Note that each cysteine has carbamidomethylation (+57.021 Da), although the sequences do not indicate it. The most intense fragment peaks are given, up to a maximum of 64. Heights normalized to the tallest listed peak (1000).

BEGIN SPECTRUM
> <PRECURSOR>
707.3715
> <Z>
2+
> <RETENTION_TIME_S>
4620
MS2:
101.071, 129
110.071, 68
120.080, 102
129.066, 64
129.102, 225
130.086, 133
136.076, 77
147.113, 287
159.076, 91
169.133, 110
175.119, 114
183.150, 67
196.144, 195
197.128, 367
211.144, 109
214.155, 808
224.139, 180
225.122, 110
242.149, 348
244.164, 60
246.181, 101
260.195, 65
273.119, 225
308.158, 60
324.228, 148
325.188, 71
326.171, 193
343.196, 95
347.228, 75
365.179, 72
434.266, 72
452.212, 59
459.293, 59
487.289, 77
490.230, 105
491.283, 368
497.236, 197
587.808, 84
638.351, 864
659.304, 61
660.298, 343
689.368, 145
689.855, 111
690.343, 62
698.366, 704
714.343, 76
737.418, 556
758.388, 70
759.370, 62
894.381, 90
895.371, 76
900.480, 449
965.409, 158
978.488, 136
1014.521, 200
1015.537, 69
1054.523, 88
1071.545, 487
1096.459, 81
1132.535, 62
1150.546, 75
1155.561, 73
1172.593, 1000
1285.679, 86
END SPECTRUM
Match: QLTGNYVFGSTVK
Certainty: 0.80
Also possible: QITGNYVFGSTVK - 0.20
Ions assigned (best match): 101.071 -> a1, 120.080 -> imm. F, 129.102 -> y1-H2O, 130.086 -> y1-NH3, 136.076 -> imm. Y, 147.113 -> y1, 159.076 -> int(TG), 214.155 -> a2, 224.139 -> b2-H2O, 225.122 -> b2-NH3, 242.149 -> b2, 246.181 -> y2, 273.119 -> int(TGN), 325.188 -> b3-H2O, 326.171 -> b3-NH3, 343.196 -> b3, 347.228 -> y3, 491.283 -> y5, 497.236 -> b5-NH3, 638.351 -> y6, 660.298 -> b6-NH3, 698.366 -> prec-H2O++, 737.418 -> y7, 758.388 -> b7-H2O, 759.370 -> b7-NH3, 900.480 -> y8, 1014.521 -> y9, 1054.523 -> y10-NH3, 1071.545 -> y10, 1150.546 -> b11-H2O, 1155.561 -> y11-NH3, 1172.593 -> y11, 1285.679 -> y12

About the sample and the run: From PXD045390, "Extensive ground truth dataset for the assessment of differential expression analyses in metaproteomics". Digestion was done with trypsin. Instrument: Orbitrap Exploris 480; fragmentation: HCD.